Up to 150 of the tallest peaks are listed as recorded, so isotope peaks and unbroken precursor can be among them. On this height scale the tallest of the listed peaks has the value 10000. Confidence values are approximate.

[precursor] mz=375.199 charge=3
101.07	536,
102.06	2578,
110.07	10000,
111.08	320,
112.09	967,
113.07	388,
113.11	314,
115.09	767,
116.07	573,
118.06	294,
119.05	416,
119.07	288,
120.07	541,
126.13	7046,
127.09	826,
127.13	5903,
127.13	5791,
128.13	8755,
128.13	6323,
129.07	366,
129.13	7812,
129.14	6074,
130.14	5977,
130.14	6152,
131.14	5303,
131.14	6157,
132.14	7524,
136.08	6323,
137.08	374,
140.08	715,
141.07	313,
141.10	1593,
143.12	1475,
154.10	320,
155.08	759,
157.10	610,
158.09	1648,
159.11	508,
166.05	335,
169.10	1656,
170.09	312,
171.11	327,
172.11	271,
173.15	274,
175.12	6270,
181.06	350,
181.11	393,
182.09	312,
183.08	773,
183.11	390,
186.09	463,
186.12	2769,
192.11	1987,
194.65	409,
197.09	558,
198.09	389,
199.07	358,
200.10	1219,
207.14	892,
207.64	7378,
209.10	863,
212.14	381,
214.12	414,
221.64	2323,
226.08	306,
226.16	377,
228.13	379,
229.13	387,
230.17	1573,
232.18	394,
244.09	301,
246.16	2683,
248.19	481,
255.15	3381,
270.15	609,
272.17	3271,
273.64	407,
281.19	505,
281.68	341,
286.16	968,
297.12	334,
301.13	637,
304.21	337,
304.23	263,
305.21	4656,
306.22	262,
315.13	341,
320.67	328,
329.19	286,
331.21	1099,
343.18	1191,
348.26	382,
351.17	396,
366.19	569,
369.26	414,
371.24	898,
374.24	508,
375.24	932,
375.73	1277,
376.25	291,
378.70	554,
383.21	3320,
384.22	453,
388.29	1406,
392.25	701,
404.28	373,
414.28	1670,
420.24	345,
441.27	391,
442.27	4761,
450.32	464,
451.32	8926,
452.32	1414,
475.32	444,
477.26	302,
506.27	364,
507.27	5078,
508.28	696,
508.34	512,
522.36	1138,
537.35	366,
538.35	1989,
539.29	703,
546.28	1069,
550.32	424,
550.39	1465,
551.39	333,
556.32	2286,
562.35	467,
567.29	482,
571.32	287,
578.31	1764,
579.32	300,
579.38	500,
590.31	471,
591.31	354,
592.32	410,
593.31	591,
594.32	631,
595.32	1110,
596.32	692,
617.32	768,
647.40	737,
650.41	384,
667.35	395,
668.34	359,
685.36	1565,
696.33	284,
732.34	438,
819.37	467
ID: [TMTpro]-SDAYHAR
Posterior probability: 99%
Other contenders: none found
Modified residues: a TMTpro tag on the N-terminus
Molecular formula: C42[13C]7H75N13[15N]2O15
Cleavages seen: 6 of 6
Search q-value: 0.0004
Peak assignments:
110.07	imm(H)
111.08	imm(H) isotope
112.09	imm(R-NH3)
126.13	tag reporter
127.13	tag reporter
127.13	tag reporter
128.13	tag reporter
128.13	tag reporter
129.13	tag reporter
129.14	tag reporter
130.14	tag reporter
130.14	tag reporter
131.14	tag reporter
131.14	tag reporter
132.14	tag reporter
136.08	imm(Y)
137.08	imm(Y) isotope
158.09	y1-NH3
175.12	y1
192.11	y3++
229.13	y2-NH3
246.16	y2
273.64	y4++
305.21	intact tag
306.22	intact tag isotope
366.19	y3-NH3
383.21	y3
384.22	y3 isotope
392.25	b1
507.27	b2
508.28	b2 isotope
546.28	y4
550.32	a3
578.31	b3
579.32	b3 isotope
617.32	y5
732.34	y6

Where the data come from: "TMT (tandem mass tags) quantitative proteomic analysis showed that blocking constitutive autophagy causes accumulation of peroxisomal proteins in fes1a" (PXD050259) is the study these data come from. Sample organism: Arabidopsis thaliana. Conditions of this sample: material: seedlings; medium: MS solid medium. Proteolysis: trypsin. Spectra were recorded on Q Exactive HF using HCD fragmentation.